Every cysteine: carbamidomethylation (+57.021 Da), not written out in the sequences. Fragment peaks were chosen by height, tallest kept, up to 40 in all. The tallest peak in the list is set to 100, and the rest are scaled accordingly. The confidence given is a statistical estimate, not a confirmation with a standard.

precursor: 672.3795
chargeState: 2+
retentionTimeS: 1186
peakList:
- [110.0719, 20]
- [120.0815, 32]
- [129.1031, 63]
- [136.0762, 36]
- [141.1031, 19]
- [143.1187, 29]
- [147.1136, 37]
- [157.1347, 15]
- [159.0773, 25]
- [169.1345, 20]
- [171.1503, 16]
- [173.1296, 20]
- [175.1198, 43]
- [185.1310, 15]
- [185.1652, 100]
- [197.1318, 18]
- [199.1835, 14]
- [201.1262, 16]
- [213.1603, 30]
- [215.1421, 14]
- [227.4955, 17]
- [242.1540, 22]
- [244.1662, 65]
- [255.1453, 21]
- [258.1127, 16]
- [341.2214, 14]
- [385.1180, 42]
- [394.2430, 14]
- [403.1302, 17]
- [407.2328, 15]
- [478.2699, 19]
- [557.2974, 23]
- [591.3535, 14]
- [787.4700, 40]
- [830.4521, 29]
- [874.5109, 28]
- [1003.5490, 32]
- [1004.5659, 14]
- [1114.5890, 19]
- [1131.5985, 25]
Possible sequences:
* VIQESPVIAYPK - 99%
Chemical formula: C63H102N14O18; Theoretical neutral mass: 1342.7497 Da; Precursor error: -3.9 ppm; Bonds covered: 9 of 11; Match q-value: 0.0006
Assigned peaks:
  129.1031 y1-H2O
  136.0762 immonium Y
  147.1136 y1
  157.1347 int(IA-CO)
  185.1310 int(IA)
  185.1652 a2
  213.1603 b2
  244.1662 y2
  341.2214 b3
  394.2430 y7^2
  407.2328 y3
  478.2699 y4
  557.2974 b5
  591.3535 y5
  787.4700 y7
  874.5109 y8
  1003.5490 y9
  1114.5890 y10-NH3
  1131.5985 y10

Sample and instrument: Protease: trypsin. Fragmentation was carried out by HCD, with Q Exactive HF as the instrument.